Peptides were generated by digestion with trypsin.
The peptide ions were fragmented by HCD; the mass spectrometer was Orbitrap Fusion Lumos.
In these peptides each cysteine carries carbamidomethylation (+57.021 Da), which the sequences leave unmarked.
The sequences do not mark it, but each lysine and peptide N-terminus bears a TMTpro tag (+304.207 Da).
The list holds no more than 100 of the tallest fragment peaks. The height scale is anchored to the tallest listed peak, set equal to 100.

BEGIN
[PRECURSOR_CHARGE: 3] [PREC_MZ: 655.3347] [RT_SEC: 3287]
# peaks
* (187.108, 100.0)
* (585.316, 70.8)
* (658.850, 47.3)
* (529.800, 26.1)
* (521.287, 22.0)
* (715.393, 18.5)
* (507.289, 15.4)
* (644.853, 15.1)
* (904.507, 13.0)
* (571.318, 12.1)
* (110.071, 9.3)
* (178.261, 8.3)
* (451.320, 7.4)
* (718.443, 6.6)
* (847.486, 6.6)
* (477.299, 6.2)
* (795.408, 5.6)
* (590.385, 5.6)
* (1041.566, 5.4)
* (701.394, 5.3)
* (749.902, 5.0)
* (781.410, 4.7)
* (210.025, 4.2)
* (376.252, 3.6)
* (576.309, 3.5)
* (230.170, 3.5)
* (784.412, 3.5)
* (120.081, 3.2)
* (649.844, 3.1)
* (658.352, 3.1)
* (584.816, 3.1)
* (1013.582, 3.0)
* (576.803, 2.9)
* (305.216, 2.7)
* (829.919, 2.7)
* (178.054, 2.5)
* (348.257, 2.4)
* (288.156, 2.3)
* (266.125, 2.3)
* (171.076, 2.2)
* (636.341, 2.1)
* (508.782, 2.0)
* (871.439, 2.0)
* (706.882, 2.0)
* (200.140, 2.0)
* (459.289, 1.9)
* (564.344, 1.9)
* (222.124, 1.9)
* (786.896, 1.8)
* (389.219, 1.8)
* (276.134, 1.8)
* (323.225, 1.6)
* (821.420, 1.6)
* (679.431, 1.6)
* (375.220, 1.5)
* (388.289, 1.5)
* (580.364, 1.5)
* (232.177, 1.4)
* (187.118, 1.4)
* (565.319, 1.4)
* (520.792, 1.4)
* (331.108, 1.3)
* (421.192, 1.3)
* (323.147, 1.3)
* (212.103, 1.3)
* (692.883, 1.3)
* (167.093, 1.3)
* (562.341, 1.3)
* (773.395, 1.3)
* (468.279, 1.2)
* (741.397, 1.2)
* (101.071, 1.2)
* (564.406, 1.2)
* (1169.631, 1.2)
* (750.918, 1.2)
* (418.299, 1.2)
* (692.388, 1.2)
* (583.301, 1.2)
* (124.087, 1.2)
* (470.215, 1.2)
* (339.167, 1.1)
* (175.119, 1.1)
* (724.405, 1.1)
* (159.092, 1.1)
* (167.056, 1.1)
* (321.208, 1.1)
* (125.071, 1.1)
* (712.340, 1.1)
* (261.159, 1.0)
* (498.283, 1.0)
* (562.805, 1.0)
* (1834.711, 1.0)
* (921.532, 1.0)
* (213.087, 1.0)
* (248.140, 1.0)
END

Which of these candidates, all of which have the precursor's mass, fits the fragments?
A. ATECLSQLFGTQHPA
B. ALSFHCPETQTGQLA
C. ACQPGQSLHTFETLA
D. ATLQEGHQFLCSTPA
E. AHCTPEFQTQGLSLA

Option D: ATLQEGHQFLCSTPA.

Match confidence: confident, 99%
Matched peaks: 187.108 (y2 +PA), 288.156 (y3 +T), 376.252 (b1 +A), 477.299 (b2 +T), 590.385 (b3 +L), 718.443 (b4 +Q), 847.486 (b5 +E), 904.507 (b6 +G), 1041.566 (b7 +H), 521.287 (b7²⁺), 1169.631 (b8 +Q), 585.316 (b8²⁺), 658.850 (b9²⁺ +F), 715.393 (b10²⁺ +L), 795.408 (b11²⁺ +C), 459.289 (b2-H2O), 576.309 (b8-H2O²⁺), 576.803 (b8-NH3²⁺), 649.844 (b9-H2O²⁺), 706.882 (b10-NH3²⁺), 786.896 (b11-NH3²⁺), 829.919 (b12-H2O²⁺), 348.257 (a1), 248.140 (QF-CO internal), 261.159 (FL internal), 266.125 (HQ internal), 276.134 (QF internal), 323.147 (GHQ internal), 389.219 (QFL internal), 421.192 (FLC internal), 470.215 (GHQF internal), 101.071 (Q immonium), 110.071 (H immonium), 120.081 (F immonium), 305.216 (intact tag)